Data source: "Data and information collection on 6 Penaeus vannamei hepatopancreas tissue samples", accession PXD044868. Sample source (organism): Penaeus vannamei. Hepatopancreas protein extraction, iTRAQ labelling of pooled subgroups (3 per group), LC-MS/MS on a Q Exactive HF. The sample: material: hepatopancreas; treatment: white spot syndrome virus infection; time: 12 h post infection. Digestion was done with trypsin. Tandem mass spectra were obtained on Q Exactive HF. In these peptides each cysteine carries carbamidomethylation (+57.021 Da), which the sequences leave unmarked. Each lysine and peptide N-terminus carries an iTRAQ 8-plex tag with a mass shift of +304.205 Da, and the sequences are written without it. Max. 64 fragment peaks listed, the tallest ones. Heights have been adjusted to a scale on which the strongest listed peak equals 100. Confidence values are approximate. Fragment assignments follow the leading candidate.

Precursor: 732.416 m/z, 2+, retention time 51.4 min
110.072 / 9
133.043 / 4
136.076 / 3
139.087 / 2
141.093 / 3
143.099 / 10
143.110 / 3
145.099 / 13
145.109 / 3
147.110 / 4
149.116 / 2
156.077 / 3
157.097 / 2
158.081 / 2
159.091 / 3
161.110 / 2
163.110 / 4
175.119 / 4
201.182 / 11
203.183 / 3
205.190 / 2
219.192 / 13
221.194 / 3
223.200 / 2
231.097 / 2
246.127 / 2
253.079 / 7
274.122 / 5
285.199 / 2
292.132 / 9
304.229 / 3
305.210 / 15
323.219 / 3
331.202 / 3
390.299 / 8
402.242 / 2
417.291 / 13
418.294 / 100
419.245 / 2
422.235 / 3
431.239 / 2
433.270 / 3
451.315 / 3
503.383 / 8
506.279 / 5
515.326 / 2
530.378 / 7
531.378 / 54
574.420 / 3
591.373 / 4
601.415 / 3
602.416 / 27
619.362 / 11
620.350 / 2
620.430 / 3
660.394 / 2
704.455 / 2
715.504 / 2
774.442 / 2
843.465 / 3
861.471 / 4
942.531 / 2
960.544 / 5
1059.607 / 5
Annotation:
* 292.132 = y2 +CL
* 433.270 = b1 +Q
* 660.394 = b3 +NL
* 774.442 = b4 +N
* 861.471 = b5 +S
* 960.544 = b6 +V
* 1059.607 = b7 +V
* 274.122 = y2-18
* 843.465 = b5-18
* 942.531 = b6-18
* 133.043 = imm(C(cam))
* 305.210 = whole tag
Peptide: QNLNSVVICL, highly likely, 90%
Modified residues: only the fixed ones
Formula: C56[13C]7H110N17[15N]O19S
Theoretical neutral mass: 1462.8121 Da
Backbone bonds with an ion: 7 of 9
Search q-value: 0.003
Neutral mass: 1462.817 Da
Order taken from the database: N2-L3, C9-L10